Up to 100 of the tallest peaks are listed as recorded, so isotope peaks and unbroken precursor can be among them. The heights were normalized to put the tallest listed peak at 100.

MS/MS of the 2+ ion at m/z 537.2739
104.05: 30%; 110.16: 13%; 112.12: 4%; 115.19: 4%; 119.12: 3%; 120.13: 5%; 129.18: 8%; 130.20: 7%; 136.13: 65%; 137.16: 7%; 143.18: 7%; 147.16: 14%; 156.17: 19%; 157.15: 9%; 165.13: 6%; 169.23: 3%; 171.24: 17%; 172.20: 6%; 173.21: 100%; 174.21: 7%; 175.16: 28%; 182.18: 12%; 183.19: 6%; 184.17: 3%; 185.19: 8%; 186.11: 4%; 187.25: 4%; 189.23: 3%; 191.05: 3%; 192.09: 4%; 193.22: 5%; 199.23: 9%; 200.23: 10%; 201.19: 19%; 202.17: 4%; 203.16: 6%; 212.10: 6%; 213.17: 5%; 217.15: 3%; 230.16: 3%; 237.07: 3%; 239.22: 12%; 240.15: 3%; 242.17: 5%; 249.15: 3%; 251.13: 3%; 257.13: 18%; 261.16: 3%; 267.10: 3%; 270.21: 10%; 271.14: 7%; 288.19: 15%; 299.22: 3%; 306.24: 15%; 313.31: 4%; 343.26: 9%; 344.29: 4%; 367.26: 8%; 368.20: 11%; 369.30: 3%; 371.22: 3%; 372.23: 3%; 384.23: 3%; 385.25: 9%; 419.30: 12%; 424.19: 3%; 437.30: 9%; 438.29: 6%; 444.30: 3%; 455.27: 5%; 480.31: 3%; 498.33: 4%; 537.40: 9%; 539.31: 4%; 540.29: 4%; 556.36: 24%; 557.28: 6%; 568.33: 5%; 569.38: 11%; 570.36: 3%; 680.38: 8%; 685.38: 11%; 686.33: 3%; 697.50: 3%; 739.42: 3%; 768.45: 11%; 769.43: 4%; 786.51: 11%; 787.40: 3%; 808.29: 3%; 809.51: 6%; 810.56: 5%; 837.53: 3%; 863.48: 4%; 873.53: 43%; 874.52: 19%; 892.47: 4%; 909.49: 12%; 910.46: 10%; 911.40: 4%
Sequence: SLSTEHLMR, confident
Elemental formula: C44H76N14O15S
Monoisotopic mass: 1072.5335 Da
Precursor error: -0.3 ppm
Intensity explained: 43%
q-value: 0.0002
From protein: Citrate synthase (410059, A0A7M7R5Z7)
Residues: 450-458
Precursor neutral mass: 1072.533 Da
Fragment annotation: 104.05 M immonium, 110.16 H immonium, 173.21 a2+, 175.16 y1+, 201.19 b2+, 270.21 b3-H2O+, 288.19 b3+, 306.24 y2+, 343.26 y5++, 371.22 b4-H2O+, 419.30 y3+, 437.30 y7++, 539.31 y4-NH3+, 556.36 y4+, 557.28 y4+ isotope, 685.38 y5+, 686.33 y5+ isotope, 768.45 b7+, 786.51 y6+, 787.40 y6+ isotope, 873.53 y7+, 874.52 y7+ isotope

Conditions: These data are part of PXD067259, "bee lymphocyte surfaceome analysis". In terms of species, the sample is from Apis mellifera. The sample: material: hemocytes; extract: cell-surface tryptic shaving peptides. The digestion used trypsin. Acquisition details: instrument Orbitrap Exploris 240, fragmentation HCD. MS2 resolution: low (0.5 m/z tolerance).